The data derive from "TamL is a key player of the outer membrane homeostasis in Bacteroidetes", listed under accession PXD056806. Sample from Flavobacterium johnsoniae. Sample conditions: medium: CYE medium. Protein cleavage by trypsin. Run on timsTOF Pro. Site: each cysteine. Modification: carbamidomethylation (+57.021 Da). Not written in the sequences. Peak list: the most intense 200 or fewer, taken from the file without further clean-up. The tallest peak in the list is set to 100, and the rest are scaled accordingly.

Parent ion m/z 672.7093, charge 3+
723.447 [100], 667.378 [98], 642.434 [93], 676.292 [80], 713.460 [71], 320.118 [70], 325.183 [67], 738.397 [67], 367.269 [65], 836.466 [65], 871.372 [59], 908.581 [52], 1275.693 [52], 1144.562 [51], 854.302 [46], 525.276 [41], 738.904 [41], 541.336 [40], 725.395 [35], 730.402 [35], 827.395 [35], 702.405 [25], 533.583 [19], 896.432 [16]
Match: KALVEAEGDFDKAIQILR
Certainty: about even
Peaks accounted for:
y5	642.434
y6 +A	713.460
y11	1275.693
y13(2+) +AE	738.397
b5	541.336
b9-NH3	896.432
y13(2+) 13C	738.904